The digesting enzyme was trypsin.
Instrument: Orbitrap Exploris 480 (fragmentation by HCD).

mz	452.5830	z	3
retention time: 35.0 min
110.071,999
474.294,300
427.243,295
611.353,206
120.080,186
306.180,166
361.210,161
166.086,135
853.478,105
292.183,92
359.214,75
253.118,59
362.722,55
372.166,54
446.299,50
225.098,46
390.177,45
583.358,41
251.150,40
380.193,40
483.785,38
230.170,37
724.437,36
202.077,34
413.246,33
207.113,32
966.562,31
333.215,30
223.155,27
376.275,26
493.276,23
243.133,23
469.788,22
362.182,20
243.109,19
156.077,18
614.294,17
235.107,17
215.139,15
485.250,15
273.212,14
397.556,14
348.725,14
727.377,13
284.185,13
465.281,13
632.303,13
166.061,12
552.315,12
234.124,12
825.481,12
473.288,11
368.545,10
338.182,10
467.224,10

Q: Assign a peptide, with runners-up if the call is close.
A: (+229.16)-MLHIEIHSF, probability 0.99

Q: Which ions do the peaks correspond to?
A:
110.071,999 immonium H
474.294,300 b2
427.243,295 b5^2+
611.353,206 b3
120.080,186 immonium F
306.180,166 b3^2+
361.210,161 b1
166.086,135 y1
853.478,105 b5
292.183,92 unassigned
359.214,75 unassigned
253.118,59 y2
362.722,55 b4^2+
372.166,54 y3-H2O
446.299,50 a2
225.098,46 internal-HS
390.177,45 y3
583.358,41 a3
251.150,40 internal-LH
380.193,40 internal-HIE
483.785,38 b6^2+
230.170,37 tag ion
724.437,36 b4
202.077,34 unassigned
413.246,33 unassigned
207.113,32 unassigned
966.562,31 b6
333.215,30 a1
223.155,27 internal-LH-CO
376.275,26 unassigned
493.276,23 internal-LHIE
243.133,23 internal-IE
469.788,22 unassigned
362.182,20 internal-HIE-H2O
243.109,19 unassigned
156.077,18 unassigned
614.294,17 y5-H2O
235.107,17 y2-H2O
215.139,15 internal-IE-CO
485.250,15 y4-H2O
273.212,14 unassigned
397.556,14 unassigned
348.725,14 unassigned
727.377,13 y6-H2O
284.185,13 unassigned
465.281,13 unassigned
632.303,13 y5
166.061,12 unassigned
552.315,12 b7^2+
234.124,12 unassigned
825.481,12 a5
473.288,11 unassigned
368.545,10 unassigned
338.182,10 internal-IHS
467.224,10 internal-EIHS

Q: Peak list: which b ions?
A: b1, b2, b3, b4, b5, b6 and b7.

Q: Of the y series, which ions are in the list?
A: y1, y2, y3 and y5.

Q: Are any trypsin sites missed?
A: Missed sites: 0.

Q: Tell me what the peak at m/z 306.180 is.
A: You are looking at b3^2+ at m/z 306.180, which corresponds to the first 3 residues (MLH), charge 2+.